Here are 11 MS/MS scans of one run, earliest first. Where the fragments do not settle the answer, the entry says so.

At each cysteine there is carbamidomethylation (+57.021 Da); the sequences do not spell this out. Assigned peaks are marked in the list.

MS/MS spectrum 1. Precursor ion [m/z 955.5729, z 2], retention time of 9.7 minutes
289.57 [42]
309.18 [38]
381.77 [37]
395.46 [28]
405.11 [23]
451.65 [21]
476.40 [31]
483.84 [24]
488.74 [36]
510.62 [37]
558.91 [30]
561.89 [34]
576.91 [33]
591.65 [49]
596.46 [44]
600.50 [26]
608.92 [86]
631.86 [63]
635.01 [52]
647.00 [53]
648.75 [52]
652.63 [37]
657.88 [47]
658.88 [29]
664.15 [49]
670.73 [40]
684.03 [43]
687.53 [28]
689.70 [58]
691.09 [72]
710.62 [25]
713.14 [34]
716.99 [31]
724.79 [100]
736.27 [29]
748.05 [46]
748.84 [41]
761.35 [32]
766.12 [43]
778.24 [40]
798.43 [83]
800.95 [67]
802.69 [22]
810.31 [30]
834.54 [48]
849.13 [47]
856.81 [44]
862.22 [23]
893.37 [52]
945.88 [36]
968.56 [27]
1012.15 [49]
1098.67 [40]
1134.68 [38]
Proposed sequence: unassigned

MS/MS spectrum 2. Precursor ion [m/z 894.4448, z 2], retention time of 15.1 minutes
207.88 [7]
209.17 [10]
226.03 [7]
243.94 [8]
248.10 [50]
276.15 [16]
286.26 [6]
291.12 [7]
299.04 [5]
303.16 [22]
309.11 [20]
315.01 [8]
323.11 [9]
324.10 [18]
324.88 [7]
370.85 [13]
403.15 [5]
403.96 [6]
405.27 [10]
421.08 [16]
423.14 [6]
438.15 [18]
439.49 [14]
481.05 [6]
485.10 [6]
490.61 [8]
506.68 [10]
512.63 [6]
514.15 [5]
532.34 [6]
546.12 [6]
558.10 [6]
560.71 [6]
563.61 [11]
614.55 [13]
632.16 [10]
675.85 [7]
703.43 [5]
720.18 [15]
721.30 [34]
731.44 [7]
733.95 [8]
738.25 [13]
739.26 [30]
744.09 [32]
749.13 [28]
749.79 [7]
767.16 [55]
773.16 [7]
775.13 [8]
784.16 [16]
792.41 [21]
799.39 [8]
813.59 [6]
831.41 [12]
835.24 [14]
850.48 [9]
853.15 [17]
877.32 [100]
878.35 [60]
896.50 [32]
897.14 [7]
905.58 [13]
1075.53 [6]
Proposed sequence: unknown

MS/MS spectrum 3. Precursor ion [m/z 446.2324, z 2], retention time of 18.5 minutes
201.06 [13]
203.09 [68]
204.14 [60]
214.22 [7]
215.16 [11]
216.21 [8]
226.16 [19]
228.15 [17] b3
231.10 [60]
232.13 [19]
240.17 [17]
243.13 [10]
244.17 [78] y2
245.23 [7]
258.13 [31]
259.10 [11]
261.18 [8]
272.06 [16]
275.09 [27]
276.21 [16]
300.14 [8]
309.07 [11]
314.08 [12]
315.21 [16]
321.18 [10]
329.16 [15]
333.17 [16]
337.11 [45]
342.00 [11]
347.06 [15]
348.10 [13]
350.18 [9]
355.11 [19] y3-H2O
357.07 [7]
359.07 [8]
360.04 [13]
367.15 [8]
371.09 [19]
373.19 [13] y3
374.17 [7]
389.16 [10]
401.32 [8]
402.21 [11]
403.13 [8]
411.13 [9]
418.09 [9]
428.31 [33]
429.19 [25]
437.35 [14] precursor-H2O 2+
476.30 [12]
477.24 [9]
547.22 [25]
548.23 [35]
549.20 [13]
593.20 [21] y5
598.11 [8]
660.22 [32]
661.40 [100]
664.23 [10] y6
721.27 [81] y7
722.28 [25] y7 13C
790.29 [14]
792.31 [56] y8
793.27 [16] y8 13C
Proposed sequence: VAGAGYEPK
Conf.: 0.85
Theoretical neutral mass: 890.4498 Da
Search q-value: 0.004

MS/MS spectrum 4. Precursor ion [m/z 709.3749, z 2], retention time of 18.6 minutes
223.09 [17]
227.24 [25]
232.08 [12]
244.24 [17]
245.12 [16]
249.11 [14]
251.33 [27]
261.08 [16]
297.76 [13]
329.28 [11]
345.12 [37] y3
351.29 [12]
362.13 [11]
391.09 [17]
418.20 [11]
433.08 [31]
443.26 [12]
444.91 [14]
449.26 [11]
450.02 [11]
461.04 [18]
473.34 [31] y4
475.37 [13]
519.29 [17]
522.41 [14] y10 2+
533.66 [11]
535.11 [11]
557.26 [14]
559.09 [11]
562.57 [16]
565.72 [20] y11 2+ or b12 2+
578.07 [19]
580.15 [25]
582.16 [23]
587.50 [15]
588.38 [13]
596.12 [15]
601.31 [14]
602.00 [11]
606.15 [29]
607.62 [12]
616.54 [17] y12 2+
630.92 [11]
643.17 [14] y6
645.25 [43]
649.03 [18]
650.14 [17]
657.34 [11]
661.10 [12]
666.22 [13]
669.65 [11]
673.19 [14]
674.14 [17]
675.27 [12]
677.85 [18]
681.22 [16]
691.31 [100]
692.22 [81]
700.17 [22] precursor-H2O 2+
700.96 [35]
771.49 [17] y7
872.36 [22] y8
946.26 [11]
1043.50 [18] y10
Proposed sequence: GETSGNTQAVKGIR
Conf.: 0.90
Theoretical neutral mass: 1416.7321 Da
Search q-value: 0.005

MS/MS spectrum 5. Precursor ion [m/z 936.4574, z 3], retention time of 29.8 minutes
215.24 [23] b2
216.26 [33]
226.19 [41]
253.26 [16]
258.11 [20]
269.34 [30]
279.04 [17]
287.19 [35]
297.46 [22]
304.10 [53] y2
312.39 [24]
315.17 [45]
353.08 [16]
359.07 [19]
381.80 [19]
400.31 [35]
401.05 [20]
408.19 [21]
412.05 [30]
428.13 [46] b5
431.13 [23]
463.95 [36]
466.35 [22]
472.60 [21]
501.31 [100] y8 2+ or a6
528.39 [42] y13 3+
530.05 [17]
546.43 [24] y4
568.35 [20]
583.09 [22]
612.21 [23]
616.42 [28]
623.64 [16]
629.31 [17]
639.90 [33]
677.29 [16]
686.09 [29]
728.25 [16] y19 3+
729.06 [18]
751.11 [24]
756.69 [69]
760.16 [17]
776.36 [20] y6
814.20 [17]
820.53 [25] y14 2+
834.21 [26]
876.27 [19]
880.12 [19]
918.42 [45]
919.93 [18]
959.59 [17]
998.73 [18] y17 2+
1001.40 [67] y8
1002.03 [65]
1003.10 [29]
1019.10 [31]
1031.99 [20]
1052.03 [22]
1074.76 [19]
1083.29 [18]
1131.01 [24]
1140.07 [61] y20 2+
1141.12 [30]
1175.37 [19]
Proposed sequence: LTGGVTPQGDLEGNTHNDPKTELEER
Conf.: 0.85
Theoretical neutral mass: 2806.3369 Da
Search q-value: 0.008

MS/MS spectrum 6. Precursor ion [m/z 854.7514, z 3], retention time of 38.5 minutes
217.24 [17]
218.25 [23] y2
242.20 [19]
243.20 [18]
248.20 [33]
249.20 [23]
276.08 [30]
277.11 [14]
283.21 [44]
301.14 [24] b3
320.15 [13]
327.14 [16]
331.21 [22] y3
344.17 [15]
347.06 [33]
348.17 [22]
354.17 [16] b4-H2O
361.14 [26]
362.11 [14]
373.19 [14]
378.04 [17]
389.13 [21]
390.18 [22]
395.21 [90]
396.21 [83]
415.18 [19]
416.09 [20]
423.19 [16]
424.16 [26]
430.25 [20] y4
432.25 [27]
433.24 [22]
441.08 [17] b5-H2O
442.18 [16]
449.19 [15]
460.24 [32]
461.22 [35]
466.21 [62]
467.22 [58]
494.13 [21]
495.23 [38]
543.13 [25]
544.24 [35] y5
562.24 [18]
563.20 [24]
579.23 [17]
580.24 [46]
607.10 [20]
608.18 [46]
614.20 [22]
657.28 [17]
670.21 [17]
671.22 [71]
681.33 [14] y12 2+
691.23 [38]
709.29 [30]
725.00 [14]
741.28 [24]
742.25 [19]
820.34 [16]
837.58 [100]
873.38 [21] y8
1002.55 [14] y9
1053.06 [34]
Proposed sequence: EGNASPFQNKQEETETDLNVLAK
Conf.: 0.90
Theoretical neutral mass: 2561.2245 Da
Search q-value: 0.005

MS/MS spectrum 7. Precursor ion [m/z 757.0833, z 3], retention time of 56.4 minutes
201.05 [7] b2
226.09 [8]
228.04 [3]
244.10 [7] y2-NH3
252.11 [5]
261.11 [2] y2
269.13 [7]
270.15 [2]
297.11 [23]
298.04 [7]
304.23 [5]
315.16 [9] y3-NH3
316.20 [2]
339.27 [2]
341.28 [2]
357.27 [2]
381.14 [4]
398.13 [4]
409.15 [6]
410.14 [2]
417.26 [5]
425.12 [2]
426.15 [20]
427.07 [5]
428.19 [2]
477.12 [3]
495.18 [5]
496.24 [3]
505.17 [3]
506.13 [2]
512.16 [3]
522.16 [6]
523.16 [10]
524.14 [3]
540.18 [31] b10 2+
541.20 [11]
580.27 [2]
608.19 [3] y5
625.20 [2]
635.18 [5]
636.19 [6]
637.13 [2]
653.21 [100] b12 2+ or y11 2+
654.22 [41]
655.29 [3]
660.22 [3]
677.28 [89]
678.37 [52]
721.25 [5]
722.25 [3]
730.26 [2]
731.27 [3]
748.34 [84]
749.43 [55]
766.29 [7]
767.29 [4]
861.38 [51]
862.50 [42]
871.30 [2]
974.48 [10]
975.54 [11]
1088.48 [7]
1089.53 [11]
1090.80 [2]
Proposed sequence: TVPNARVARLILEDLM(+15.99)EANK
Conf.: 0.25

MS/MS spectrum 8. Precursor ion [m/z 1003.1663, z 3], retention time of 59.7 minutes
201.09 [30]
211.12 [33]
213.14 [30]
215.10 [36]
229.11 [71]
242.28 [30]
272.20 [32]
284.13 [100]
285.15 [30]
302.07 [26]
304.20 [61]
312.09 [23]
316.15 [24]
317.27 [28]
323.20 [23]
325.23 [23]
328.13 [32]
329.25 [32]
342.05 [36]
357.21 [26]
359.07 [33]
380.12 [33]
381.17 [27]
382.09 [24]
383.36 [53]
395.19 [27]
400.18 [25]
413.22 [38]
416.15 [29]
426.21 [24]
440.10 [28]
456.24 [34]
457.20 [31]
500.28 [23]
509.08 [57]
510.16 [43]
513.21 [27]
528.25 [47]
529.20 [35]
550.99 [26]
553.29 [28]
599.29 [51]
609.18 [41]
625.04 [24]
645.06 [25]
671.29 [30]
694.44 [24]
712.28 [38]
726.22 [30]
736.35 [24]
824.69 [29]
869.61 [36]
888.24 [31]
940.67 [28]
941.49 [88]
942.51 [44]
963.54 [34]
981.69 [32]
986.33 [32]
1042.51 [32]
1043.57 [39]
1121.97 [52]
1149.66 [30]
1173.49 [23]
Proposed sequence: unidentified

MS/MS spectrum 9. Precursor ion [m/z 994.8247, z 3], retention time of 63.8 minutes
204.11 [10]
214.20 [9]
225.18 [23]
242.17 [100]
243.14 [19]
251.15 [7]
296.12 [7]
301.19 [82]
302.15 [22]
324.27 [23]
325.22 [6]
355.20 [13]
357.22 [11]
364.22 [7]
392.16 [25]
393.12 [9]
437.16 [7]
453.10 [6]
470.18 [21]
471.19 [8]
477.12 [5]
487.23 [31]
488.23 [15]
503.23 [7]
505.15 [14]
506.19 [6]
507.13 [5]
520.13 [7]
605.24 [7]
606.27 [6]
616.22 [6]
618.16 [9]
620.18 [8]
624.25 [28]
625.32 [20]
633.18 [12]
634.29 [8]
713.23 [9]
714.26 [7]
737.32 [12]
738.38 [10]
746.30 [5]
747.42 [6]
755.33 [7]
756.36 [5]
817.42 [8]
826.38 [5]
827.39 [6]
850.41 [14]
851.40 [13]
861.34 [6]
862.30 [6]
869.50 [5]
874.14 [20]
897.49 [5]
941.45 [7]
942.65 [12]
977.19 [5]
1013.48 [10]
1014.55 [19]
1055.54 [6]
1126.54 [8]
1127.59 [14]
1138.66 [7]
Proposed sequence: not identified

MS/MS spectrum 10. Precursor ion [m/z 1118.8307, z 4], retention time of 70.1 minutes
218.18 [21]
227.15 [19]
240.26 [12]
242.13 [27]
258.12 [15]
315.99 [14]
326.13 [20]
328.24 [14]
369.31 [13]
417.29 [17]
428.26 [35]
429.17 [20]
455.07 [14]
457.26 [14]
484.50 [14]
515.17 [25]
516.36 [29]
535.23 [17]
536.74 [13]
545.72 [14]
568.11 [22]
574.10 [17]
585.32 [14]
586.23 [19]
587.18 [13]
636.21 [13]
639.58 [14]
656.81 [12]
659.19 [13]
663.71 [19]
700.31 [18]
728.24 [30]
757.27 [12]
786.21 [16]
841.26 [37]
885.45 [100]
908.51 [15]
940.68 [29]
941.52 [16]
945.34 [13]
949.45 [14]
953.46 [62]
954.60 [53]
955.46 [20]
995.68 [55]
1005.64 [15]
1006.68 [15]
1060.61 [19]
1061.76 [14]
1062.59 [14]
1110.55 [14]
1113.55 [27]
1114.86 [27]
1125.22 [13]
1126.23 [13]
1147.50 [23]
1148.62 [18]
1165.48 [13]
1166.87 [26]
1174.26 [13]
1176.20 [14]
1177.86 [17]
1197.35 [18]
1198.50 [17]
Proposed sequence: unknown

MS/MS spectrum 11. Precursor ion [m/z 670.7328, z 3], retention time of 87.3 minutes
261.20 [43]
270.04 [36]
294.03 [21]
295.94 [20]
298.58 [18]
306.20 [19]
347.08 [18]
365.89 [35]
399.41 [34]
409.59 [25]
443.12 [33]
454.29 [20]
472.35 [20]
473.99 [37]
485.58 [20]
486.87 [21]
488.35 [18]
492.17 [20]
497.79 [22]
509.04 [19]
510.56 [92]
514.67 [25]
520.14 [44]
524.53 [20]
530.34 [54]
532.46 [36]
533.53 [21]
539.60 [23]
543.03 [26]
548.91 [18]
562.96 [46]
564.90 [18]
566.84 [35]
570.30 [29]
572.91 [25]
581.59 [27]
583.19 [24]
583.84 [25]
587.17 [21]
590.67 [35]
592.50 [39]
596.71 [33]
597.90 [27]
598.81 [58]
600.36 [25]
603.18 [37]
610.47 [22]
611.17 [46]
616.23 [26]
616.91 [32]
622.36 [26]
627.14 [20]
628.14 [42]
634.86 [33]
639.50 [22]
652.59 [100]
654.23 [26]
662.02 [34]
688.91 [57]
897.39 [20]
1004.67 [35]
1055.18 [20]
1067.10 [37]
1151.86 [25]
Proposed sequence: no confident match

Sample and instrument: Species sampled: Bacillus subtilis subsp. subtilis NCIB 3610 = ATCC 6051 = DSM 10. Experimental condition: strain: NCIB 3610; material: pellicle biofilm cells; time: 32 h. The protease used was trypsin. Fragmentation used: HCD. Expect fragment mass errors of up to 0.5 m/z.